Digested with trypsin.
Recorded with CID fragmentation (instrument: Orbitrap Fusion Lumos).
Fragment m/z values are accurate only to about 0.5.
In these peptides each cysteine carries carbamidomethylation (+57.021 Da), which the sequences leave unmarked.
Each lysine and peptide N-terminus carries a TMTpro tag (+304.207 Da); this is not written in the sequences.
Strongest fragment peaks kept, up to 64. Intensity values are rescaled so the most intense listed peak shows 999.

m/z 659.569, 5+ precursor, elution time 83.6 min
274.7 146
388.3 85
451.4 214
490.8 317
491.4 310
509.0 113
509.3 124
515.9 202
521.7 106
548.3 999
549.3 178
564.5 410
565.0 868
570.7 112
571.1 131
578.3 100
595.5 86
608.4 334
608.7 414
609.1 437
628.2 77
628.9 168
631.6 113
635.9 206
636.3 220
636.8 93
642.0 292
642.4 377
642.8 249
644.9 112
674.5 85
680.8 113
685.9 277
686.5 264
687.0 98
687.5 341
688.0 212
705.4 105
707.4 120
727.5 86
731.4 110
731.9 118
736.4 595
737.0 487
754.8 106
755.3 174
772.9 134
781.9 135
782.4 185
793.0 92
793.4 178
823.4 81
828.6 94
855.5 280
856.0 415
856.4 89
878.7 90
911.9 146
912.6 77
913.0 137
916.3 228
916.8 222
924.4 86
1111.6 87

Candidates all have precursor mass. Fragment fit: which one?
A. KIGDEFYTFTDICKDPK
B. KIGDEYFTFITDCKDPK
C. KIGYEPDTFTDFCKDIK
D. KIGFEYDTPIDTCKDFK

The answer is KIGDEYFTFITDCKDPK, option B. The counts of b and y ions that match are 12 for A, 16 for B, 6 for C and 6 for D.

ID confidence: 0.98
Peak annotations: {"451.4": "y1 +K", "548.3": "y2 +P", "274.7": "y2++", "628.2": "y5++ +CKD", "685.9": "y6++ +D", "736.4": "y7++ +T", "793.4": "y8++ +I", "578.3": "y9+++ +F", "731.4": "b7++", "782.4": "b8++ +T", "855.5": "b9++ +F", "911.9": "b10++ +I", "549.3": "y2 13C"}